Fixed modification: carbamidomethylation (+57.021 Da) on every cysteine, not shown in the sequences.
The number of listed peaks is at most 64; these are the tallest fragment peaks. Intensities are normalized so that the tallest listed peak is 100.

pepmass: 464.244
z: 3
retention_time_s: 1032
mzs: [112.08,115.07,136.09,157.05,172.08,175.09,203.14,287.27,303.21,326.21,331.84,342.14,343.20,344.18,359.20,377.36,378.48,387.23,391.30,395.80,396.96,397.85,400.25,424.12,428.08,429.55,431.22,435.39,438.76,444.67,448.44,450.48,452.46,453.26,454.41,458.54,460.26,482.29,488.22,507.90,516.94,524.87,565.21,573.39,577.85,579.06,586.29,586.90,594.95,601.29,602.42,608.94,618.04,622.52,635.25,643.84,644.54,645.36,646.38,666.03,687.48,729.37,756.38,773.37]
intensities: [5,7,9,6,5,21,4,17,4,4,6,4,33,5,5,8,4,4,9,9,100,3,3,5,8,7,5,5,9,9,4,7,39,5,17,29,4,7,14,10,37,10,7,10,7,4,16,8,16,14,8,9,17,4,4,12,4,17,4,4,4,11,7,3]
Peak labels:
  175.09 y1 +R
  343.20 y3 +PA
  331.84 y5(2+) +YR
  395.80 y6(2+) +Q
  452.46 y7(2+) +I
  516.94 y8(2+) +E
  594.95 y9(2+) +R
  396.96 y9(3+)
  203.14 b2 +SD
  359.20 b3 +R
  488.22 b4 +E
  601.29 b5 +I
  729.37 b6 +Q
  524.87 b8(2+) +YR
  573.39 b9(2+) +P
  608.94 b10(2+) +A
  326.21 y3-NH3
  482.29 y4-NH3
  645.36 y5-NH3
  507.90 y8-H2O(2+)
  342.14 b3-NH3
  458.54 precursor-H2O(3+)
  136.09 imm(Y)
  646.38 y5-NH3 iso1
Peptide: SDREIQYRPAR, probability 0.99
Modifications: none
Chemical formula: C58H95N21O19
Calculated mass: 1389.7113 Da
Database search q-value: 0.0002

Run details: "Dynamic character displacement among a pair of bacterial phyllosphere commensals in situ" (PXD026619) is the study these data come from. Organisms in this study: Rhizobium sp. Leaf68 and Sphingomonas sp. Leaf257. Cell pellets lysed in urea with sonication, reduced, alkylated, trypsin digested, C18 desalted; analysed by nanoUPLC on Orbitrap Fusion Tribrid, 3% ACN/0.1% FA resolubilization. Digestion was done with trypsin. The peptide ions were fragmented by HCD; the mass spectrometer was Orbitrap Fusion. Expect fragment mass errors of up to 0.5 m/z.